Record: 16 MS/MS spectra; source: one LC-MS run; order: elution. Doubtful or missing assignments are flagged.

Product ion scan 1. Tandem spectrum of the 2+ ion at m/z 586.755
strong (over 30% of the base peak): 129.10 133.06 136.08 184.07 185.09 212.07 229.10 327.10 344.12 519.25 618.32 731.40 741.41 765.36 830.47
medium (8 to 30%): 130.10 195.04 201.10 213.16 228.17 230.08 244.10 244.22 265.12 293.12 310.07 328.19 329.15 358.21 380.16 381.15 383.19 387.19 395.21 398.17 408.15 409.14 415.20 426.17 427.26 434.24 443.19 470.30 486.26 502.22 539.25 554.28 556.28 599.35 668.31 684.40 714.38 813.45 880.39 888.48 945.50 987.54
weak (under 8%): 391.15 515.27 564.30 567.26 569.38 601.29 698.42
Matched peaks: {"Imm-Y": 136.08, "a(2)+": 265.12, "b(2)+": 293.12, "y(7)++": 383.19, "y(3)+": 395.21, "b(3)+": 408.15, "y(5)+": 567.26, "y(6)+": 668.31, "y(7)+": 765.36, "y(8)+": 880.39}
Sequence: YEDPTGDYGR, 0.90
Likely also present: NNDVLVKEEN, 2+, precursor 587.30. Ions: y(1)+ 133.06, b(2)+ 229.10, b(3)+ 344.12, y(3)+ 391.15, b(4)+ 443.19, y(4)+ 519.25, b(5)+ 556.28, y(5)+ 618.32, y(6)+ 731.40, y(7)+ 830.47, y(8)+ 945.50

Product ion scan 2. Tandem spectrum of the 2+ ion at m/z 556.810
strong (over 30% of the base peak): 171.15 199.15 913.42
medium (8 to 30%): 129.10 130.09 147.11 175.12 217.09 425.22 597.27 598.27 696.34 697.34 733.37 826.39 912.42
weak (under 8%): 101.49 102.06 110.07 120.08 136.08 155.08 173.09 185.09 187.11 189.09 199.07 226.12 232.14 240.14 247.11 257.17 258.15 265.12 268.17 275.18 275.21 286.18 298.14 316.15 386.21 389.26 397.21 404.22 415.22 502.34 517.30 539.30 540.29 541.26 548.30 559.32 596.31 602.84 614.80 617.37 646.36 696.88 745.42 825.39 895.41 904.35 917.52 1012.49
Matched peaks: {"Imm-E": 102.06, "y(1)-H2O+": 129.10, "y(1)-NH3+": 130.09, "y(1)+": 147.11, "b(2)+": 240.14, "y(2)-H2O+": 257.17, "y(2)-NH3+": 258.15, "y(2)+": 275.18, "y(3)-H2O+": 386.21, "y(3)+": 404.22, "y(4)+": 517.30, "parent-NH3++": 548.30, "b(5)+": 596.31, "y(6)+": 745.42}
Sequence: (pyro)-QKQDLIEQK, 0.90

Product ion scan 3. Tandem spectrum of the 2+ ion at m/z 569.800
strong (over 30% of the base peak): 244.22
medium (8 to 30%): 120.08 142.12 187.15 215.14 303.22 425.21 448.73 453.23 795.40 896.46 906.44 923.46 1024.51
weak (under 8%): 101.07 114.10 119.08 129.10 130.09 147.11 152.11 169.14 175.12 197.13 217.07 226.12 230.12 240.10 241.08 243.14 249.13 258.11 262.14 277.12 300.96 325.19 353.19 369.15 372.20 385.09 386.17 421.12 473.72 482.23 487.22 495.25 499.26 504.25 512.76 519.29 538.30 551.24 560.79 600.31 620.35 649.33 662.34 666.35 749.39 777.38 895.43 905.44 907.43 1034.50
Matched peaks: {"Imm-F": 120.08, "y(1)+": 175.12, "a(2)+": 215.14, "b(2)+": 243.14, "y(2)+": 303.22, "b(3)-H2O+": 372.20, "y(7)++": 448.73, "y(4)+": 519.29, "parent-H2O++": 560.79, "y(5)+": 620.35, "y(6)+": 749.39, "y(7)+": 896.46}
Sequence: ELFETTDKR, 0.95
Likely also present: ITQEQLYDK, 2+, precursor 569.30. Ions: y(1)+ 147.11, y(2)+ 262.14, y(3)+ 425.21, y(4)+ 538.30, b(5)+ 600.31, y(5)+ 666.35, y(6)+ 795.40, y(7)+ 923.46, y(8)+ 1024.51

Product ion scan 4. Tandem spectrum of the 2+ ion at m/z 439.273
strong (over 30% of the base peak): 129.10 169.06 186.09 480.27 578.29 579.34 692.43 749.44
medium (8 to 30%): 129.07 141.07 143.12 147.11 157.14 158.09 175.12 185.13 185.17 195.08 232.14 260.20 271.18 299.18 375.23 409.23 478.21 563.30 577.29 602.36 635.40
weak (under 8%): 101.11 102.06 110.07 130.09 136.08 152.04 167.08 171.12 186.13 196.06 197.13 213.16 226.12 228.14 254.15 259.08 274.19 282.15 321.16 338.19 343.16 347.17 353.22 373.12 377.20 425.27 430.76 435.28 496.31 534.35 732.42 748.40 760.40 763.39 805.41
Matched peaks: {"a(1)+": 101.11, "y(1)-NH3+": 158.09, "y(1)+": 175.12, "b(2)-NH3+": 226.12, "parent-NH3++": 430.76, "y(3)+": 435.28, "y(4)+": 534.35, "y(5)+": 635.40, "y(6)+": 749.44}
Sequence: KNTVLFR, 0.90

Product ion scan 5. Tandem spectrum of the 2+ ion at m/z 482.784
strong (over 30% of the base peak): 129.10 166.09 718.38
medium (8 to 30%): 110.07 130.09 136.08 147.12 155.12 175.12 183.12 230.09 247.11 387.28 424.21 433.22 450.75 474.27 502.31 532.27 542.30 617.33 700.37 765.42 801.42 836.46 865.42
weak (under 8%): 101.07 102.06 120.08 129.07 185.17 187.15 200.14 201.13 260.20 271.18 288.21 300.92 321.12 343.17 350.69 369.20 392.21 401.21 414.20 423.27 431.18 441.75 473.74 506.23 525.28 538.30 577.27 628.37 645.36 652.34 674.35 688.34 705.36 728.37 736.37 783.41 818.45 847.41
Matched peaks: {"y(1)-H2O+": 129.10, "y(1)-NH3+": 130.09, "Imm-Y": 136.08, "y(1)+": 147.12, "b(2)-NH3+": 183.12, "b(2)+": 200.14, "y(2)+": 260.20, "internal LND": 343.17, "b(7)-NH3++": 401.21, "internal ALND": 414.20, "y(3)+": 423.27, "parent-NH3++": 474.27, "internal LNDY": 506.23, "b(5)-NH3+": 525.28, "y(4)+": 538.30, "b(5)+": 542.30, "y(5)+": 652.34, "b(6)-NH3+": 688.34, "b(6)+": 705.36, "y(6)+": 765.42, "b(7)-NH3+": 801.42, "b(7)+": 818.45, "y(7)+": 836.46}
Sequence: KALNDYIK, 0.99
Likely also present: VM(ox)TDDVIR, 2+, precursor 482.75. Ions: y(1)+ 175.12, b(2)+ 247.11, y(2)+ 288.21, y(3)+ 387.28, y(4)+ 502.31, y(5)+ 617.33, y(6)+ 718.38, y(7)+ 865.42

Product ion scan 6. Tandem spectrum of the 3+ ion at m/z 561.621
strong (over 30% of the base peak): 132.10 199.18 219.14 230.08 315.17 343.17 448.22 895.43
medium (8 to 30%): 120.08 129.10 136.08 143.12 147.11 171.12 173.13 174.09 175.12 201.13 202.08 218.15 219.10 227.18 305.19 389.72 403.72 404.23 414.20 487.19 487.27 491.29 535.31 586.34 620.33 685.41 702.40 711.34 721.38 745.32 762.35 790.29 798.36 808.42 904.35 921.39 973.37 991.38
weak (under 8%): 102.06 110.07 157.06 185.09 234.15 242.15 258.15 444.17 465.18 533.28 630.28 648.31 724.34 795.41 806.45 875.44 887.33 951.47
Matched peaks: {"Imm-E": 102.06, "Imm-F": 120.08, "y(1)-H2O+": 129.10, "y(1)+": 147.11, "y(2)+": 234.15, "y(3)+": 305.19, "y(5)+": 491.29, "y(6)+": 620.33, "b(5)+": 648.31, "y(7)+": 721.38, "b(6)-NH3+": 745.32, "b(6)+": 762.35, "y(8)+": 808.42, "b(7)+": 875.44}
Sequence: KQFDENLSTESVASK, 0.90

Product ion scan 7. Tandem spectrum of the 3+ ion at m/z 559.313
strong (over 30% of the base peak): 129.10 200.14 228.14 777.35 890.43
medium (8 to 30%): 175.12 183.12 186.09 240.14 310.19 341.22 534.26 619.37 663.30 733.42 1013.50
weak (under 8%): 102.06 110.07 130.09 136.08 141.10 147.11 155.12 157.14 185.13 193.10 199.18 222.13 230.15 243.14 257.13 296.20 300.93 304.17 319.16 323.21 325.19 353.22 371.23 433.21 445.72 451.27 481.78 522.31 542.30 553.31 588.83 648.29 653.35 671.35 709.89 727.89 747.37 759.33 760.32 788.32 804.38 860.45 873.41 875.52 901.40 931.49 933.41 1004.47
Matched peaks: {"a(1)+": 102.06, "Imm-Y": 136.08, "y(1)+": 175.12, "a(2)+": 230.15, "b(2)-H2O+": 240.14, "y(5)++": 310.19, "b(3)-H2O+": 353.22, "b(3)+": 371.23, "y(3)+": 451.27, "y(8)++": 481.78, "y(4)+": 522.31, "parent-H2O+++": 553.31, "y(10)++": 588.83, "y(5)+": 619.37, "y(11)++": 653.35, "y(12)++": 709.89}
Sequence: EKIEVDTKNPAYIR, 0.99

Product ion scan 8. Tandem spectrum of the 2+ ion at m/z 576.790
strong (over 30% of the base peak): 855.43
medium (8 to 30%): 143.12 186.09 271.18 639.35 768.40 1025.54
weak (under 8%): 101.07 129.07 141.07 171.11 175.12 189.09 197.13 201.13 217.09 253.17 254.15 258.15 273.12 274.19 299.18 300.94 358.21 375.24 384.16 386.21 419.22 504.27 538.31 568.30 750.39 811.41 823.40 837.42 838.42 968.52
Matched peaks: {"a(2)+": 189.09, "b(2)+": 217.09, "y(8)+": 823.40}
Sequence: SELDAGQASFK, 0.60

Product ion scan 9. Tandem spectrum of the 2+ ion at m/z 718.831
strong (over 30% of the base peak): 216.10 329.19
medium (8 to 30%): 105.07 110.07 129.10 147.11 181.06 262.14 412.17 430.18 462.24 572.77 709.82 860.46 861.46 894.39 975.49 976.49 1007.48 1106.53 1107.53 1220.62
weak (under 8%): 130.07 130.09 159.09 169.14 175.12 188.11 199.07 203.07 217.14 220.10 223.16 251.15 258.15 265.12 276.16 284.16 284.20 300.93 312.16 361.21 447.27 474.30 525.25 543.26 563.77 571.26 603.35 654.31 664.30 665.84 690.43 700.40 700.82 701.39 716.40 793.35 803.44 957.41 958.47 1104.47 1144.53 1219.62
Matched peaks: {"Imm-H": 110.07, "y(1)-H2O+": 129.10, "y(1)-NH3+": 130.09, "y(1)+": 147.11, "Imm-W": 159.09, "y(2)-H2O+": 258.15, "a(2)+": 265.12, "y(2)+": 276.16, "b(3)-H2O+": 412.17, "b(3)+": 430.18, "y(3)+": 462.24, "b(4)-H2O+": 525.25, "b(4)+": 543.26, "y(9)-H2O++": 563.77, "y(9)++": 572.77, "y(10)++": 654.31, "y(5)+": 664.30, "parent-H2O++": 709.82, "y(6)+": 793.35, "y(7)+": 894.39, "b(8)-H2O+": 957.41, "y(8)+": 1007.48}
Sequence: EYHLTESDWEK, 0.99

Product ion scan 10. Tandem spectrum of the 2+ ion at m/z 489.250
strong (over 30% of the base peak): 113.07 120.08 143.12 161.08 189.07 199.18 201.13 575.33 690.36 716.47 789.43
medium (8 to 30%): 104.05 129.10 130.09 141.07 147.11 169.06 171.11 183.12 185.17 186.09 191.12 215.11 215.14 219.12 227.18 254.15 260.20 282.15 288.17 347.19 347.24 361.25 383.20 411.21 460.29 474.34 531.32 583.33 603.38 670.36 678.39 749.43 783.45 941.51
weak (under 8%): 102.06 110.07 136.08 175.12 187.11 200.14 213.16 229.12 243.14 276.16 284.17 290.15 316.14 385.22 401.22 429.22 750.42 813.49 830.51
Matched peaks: {"Imm-M": 104.05, "y(1)-H2O+": 129.10, "y(1)-NH3+": 130.09, "y(1)+": 147.11, "a(2)+": 161.08, "b(2)+": 189.07, "y(2)+": 260.20, "y(5)++": 288.17, "internal PMS": 316.14, "y(3)+": 347.24, "y(5)+": 575.33, "y(6)+": 690.36, "y(7)+": 789.43}
Sequence: GMVDPMSIK, 0.99

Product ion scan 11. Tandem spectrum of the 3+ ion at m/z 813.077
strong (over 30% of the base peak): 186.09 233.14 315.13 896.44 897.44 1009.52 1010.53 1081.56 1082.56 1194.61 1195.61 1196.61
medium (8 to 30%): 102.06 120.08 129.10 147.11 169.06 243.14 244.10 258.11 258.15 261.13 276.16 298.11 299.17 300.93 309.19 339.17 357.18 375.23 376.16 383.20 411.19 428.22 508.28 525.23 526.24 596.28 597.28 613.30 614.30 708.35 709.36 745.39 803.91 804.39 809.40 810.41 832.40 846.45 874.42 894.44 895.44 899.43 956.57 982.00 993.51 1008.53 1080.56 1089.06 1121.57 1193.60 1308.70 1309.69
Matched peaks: {"Imm-E": 102.06, "Imm-F": 120.08, "a(2)+": 233.14, "b(2)+": 261.13, "b(3)+": 376.16, "y(9)+": 956.57, "y(17)++": 982.00, "y(19)++": 1089.06}
Sequence: M(ox)IDVNNFENM(ox)QIGLASPDKIR, 0.60

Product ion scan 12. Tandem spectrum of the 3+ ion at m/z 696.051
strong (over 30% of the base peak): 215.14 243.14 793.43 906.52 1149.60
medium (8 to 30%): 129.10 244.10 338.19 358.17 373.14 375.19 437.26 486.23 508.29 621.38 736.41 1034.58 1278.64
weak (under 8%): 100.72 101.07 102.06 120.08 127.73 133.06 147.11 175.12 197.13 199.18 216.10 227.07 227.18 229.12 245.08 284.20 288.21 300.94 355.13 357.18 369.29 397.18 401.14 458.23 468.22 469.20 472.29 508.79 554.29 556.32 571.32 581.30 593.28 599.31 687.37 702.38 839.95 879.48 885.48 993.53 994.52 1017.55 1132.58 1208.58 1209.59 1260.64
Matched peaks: {"Imm-Q": 101.07, "Imm-E": 102.06, "y(1)-H2O+": 129.10, "y(1)+": 147.11, "b(2)+": 229.12, "b(3)+": 358.17, "y(8)++": 472.29, "y(5)-NH3+": 556.32, "y(6)+": 702.38}
Sequence: LDETNKVIDDLKEQINAK, 0.90
Likely also present: IEDQLGDLAVYR, 2+, precursor 696.37. Ions: y(1)+ 175.12, b(2)+ 243.14, y(2)+ 338.19, y(3)+ 437.26, b(4)+ 486.23, y(4)+ 508.29, b(5)+ 599.31, y(5)+ 621.38, y(6)+ 736.41, y(7)+ 793.43, y(8)+ 906.52, y(9)+ 1034.58, y(10)+ 1149.60, y(11)+ 1278.64

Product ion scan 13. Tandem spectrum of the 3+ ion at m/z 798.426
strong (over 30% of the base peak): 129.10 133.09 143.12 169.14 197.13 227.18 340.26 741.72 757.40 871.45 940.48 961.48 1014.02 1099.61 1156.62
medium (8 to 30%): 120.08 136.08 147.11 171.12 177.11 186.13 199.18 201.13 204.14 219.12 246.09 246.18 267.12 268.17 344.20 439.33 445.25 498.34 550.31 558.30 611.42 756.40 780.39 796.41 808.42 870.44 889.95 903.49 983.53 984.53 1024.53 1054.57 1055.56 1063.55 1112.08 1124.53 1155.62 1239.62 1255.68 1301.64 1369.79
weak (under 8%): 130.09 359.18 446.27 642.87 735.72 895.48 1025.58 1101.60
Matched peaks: {"Imm-F": 120.08, "y(1)-H2O+": 129.10, "y(1)-NH3+": 130.09, "Imm-Y": 136.08, "a(2)+": 143.12, "y(1)+": 147.11, "b(2)+": 171.12, "y(2)+": 246.18, "b(3)+": 268.17, "internal PVF": 344.20, "internal PVFT": 445.25, "y(4)+": 446.27, "y(10)++": 550.31, "y(12)++": 642.87, "y(20)+++": 741.72, "y(14)-NH3++": 756.40, "b(15)++": 796.41, "y(15)++": 808.42, "y(16)++": 889.95, "y(8)+": 903.49, "y(17)++": 940.48, "y(18)++": 1014.02, "y(19)++": 1063.55, "y(10)+": 1099.61, "y(20)++": 1112.08}
Sequence: GIPVFTYSEDGKPVTNLEEAVK, 0.99

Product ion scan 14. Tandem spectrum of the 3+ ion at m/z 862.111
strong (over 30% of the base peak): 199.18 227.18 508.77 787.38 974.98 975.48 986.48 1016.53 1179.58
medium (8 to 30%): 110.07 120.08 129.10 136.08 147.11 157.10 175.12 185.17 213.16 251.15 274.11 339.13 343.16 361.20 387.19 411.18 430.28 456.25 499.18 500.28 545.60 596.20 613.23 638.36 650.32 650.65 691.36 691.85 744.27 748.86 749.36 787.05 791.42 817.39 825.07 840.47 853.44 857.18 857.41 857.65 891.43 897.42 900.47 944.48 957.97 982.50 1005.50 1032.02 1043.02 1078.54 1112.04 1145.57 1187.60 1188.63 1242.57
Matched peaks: {"Imm-F": 120.08, "y(1)-H2O+": 129.10, "Imm-Y": 136.08, "y(1)+": 147.11, "a(2)+": 199.18, "b(2)+": 227.18, "internal SDA": 274.11, "internal ISDA": 387.19, "b(5)+": 500.28, "y(16)++": 957.97, "y(17)++": 986.48, "y(18)++": 1043.02, "y(19)++": 1078.54, "y(21)++": 1179.58, "y(10)+": 1188.63}
Sequence: LISDALGSEAFYESVDDNRILEK, 0.90
Likely also present: VLDGAVTVLDSQSGVEPQTETVWR, 3+, precursor 862.78. Ions: y(1)+ 175.12, b(2)+ 213.16, y(2)+ 361.20, b(5)+ 456.25, y(6)+ 791.42, y(8)+ 1016.53, y(9)+ 1145.57

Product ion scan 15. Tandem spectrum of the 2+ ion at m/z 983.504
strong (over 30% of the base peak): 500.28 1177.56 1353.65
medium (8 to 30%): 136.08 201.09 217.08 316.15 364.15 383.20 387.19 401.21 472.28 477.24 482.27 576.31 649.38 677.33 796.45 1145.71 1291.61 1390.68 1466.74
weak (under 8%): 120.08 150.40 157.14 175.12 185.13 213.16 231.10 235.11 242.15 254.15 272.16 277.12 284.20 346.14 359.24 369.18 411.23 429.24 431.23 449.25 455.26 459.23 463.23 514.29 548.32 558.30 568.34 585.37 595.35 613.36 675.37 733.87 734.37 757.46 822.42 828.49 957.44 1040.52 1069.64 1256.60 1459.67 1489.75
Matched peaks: {"Imm-F": 120.08, "Imm-Y": 136.08, "a(2)+": 157.14, "y(1)+": 175.12, "b(2)+": 185.13, "internal VI": 213.16, "internal SE": 217.08, "b(3)-H2O+": 254.15, "b(3)+": 272.16, "internal SEV": 316.15, "b(4)-H2O+": 383.20, "b(4)+": 401.21, "internal LSEV": 429.24, "a(5)+": 472.28, "b(5)-H2O+": 482.27, "b(5)+": 500.28, "a(6)+": 585.37, "b(6)-H2O+": 595.35, "b(6)+": 613.36, "y(5)+": 649.38, "y(11)++": 677.33, "y(12)++": 733.87, "y(12)++ iso1": 734.37, "y(6)+": 796.45, "y(8)+": 1040.52, "y(10)+": 1256.60, "y(11)+": 1353.65, "y(12)+": 1466.74}
Sequence: ALSEVIPSEEDFPYTIR, 0.99

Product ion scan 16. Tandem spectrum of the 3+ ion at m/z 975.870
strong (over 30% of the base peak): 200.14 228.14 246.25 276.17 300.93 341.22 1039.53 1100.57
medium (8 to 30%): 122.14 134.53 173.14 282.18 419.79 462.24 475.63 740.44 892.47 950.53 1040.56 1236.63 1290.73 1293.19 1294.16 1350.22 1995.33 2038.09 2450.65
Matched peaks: {"a(2)+": 200.14, "b(2)+": 228.14, "y(2)+": 276.17, "internal PIA": 282.18, "b(3)+": 341.22, "y(4)+": 462.24, "b(7)+": 740.44, "y(8)+": 892.47, "y(9)+": 1039.53, "y(24)++": 1236.63, "b(13)+": 1290.73, "y(25)++": 1293.19}
Sequence: NIILTNASGIHGVPIAESVFGM(ox)LLADTR, 0.90

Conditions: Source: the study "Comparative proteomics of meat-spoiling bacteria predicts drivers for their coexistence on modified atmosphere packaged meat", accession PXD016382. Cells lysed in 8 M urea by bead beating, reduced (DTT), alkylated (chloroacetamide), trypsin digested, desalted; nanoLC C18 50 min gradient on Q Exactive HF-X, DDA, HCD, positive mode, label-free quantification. Digestion of the proteins employed trypsin. Fragment spectra were generated by HCD and measured on Q Exactive HF-X.